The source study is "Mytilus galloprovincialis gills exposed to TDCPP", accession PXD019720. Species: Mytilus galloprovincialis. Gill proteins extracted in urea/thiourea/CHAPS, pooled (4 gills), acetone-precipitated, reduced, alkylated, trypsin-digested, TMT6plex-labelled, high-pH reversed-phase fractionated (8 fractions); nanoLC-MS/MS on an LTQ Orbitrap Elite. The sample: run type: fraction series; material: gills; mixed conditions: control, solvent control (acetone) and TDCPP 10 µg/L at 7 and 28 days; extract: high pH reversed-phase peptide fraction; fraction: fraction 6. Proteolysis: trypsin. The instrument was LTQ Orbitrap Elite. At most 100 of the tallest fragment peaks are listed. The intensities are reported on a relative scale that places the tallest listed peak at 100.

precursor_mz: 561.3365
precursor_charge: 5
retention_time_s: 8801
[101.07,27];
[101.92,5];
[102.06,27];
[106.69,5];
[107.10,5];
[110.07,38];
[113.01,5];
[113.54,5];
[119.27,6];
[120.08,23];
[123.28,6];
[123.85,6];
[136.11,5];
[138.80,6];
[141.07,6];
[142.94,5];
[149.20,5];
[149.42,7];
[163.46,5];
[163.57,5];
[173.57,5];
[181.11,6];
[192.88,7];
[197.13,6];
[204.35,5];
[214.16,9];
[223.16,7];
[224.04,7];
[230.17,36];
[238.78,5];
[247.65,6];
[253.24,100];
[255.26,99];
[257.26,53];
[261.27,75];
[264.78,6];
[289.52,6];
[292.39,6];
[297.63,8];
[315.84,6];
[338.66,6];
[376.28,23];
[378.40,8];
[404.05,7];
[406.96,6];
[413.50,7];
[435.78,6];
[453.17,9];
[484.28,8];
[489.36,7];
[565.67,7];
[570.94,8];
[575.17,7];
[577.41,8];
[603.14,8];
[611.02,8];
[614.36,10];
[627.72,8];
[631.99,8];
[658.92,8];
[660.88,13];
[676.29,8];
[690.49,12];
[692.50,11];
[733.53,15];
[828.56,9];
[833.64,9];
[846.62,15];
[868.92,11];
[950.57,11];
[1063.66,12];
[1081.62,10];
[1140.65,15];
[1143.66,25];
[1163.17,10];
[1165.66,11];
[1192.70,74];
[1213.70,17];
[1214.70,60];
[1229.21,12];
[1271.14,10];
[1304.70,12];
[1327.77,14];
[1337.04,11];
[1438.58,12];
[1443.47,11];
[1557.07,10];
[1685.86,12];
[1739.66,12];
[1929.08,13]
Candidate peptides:
- (tmt)-K(tmt)ESFLEQIADEAHLK(tmt)K(tmt) (prob. 0.90)
Modifications: a TMT 6/10/11-plex tag on the N-terminus, a TMT 6/10/11-plex tag on K1, a TMT 6/10/11-plex tag on K15 and a TMT 6/10/11-plex tag on K16 | Elemental formula: C116[13C]16H216N26[15N]4O35 | Calculated monoisotopic mass: 2801.6463 Da | Mass error: -0.0 ppm | Matched intensity: 24% | Bond coverage: 7 of 15 | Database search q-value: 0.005 | From protein: EF-hand domain-containing protein (MGAL_10B062388, A0A8B6FT81) | Location: 197-212 | Taxon: Mytilus galloprovincialis | Observed mass: 2801.646 Da | Residues whose order the peaks leave open: K1-F4, I8-H13
Fragment matches: 376.28 y1; 733.53 y2; 846.62 y3; 950.57 b4; 1063.66 b5; 1192.70 b6; 660.88 b7(2+); 101.07 Q immonium; 102.06 E immonium; 110.07 H immonium; 120.08 F immonium; 230.17 tag ion